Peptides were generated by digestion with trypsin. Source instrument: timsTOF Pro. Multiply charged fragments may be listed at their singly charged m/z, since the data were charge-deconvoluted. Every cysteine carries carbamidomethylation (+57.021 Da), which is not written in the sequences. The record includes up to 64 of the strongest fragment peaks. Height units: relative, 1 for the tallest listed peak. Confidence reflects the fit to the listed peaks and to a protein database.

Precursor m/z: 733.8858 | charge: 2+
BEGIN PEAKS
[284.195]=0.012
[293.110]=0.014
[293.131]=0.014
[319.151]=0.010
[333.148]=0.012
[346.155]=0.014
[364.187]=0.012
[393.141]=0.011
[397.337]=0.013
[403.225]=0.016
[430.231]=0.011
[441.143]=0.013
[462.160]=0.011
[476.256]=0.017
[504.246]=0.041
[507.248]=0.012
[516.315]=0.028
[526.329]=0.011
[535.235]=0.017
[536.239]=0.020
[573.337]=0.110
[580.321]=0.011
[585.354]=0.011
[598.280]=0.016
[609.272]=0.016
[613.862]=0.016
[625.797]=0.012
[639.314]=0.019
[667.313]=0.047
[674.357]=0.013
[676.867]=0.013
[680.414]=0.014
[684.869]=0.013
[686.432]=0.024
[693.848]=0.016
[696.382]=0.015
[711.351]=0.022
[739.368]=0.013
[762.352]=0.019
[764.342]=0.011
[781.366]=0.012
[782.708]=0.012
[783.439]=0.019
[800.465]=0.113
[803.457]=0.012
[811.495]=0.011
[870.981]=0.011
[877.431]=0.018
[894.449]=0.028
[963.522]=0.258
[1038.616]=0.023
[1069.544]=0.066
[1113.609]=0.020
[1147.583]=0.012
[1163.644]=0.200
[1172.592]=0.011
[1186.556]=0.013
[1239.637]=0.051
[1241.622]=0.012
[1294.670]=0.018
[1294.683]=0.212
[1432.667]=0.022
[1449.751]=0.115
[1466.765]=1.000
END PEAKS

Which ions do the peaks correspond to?
y3+ (403.23), y4+ (516.32), y5+ (573.34), y6+ (686.43), y7+ (800.47), y8+ (963.52), y9+ (1163.64), y10+ (1294.68), b4+ (504.25), b5+ (667.31), b6+ (781.37), b7+ (894.45), y7-NH3+ (783.44), y11-H2O++ (674.36), b6-NH3+ (764.34), a4+ (476.26), a5+ (639.31), precursor+ (1466.77), internal-LGL (284.20), internal-MK[+72.0211]YN (609.27)

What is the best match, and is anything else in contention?
TAMK[+72.0211]YNLGLDLR
Certainty: high